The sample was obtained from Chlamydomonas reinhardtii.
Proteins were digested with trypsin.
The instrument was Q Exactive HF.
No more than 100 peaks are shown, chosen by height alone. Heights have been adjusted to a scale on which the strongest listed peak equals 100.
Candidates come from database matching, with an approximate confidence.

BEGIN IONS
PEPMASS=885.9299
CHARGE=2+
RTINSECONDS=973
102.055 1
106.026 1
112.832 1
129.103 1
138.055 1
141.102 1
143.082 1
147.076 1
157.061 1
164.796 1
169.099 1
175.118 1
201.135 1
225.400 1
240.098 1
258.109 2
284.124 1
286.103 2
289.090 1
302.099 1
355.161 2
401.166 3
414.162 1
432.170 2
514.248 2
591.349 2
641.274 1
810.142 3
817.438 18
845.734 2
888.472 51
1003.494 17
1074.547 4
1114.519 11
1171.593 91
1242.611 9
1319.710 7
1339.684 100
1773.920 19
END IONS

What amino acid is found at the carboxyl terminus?
That is arginine (R).

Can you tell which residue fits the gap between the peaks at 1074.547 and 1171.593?
It works out to 97.046, which fits proline (P) (residue mass 97.053).

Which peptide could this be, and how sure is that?
SSEQPAPADAPETLTTR
Chance of being right: 99%
Could also be: nothing close

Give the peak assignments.
| m/z | ion |
|---|---|
| 102.055 | imm(E) |
| 147.076 | a2 |
| 157.061 | b2-H2O |
| 175.118 | y1 |
| 240.098 | int(EQ-H2O) |
| 258.109 | int(EQ) |
| 284.124 | int(PAD) |
| 286.103 | b3-H2O |
| 355.161 | int(EQP) |
| 414.162 | b4-H2O |
| 432.170 | b4 |
| 591.349 | y5 |
| 817.438 | y7 |
| 888.472 | y8 |
| 1003.494 | y9 |
| 1074.547 | y10 |
| 1171.593 | y11 |
| 1242.611 | y12 |
| 1339.684 | y13 |

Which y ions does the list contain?
y1, y5, y7, y8, y9, y10, y11, y12 and y13.

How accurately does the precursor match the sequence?
Calculated m/z 885.9289 implies an error of +1.2 ppm.